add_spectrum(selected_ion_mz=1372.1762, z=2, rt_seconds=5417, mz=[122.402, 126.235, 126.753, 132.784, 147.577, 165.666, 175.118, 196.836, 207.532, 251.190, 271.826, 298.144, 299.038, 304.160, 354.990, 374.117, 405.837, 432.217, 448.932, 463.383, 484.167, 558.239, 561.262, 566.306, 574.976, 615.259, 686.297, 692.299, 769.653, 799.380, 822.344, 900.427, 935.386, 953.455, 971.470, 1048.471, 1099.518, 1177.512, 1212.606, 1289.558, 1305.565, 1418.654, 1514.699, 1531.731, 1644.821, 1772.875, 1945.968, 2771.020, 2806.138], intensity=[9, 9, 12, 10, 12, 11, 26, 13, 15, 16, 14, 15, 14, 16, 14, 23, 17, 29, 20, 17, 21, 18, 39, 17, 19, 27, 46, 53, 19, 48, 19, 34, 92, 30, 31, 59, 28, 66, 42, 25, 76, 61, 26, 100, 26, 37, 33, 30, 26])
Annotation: 175.12 is y1+, 304.16 is y2+, 374.12 is int. DEE, 432.22 is y3+, 558.24 is b5+, 561.26 is y4+, 686.30 is b6+, 692.30 is y5+, 799.38 is b7+, 900.43 is b8+, 935.39 is y7+, 953.46 is b9-H2O+, 971.47 is b9+, 1048.47 is y8+, 1099.52 is b10+, 1177.51 is y9+, 1212.61 is b11+, 1305.57 is y10+, 1418.65 is y11+, 1514.70 is y12-NH3+, 1531.73 is y12+, 1644.82 is y13+, 1772.88 is y14+
Interpretation: AIDEEQLTAQILLQELNEMEQER (prob. 99%)
Mods: none | Formula: C115H191N31O44S | Share of listed intensity explained: 69% | Bonds covered: 17 of 22 | Order taken from the database: A1-E5, N17-E18

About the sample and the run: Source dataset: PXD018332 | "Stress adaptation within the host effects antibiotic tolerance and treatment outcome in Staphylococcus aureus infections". Sample origin: Staphylococcus aureus. Peptides were produced with trypsin as the protease. Measurements were performed with Q Exactive as the instrument.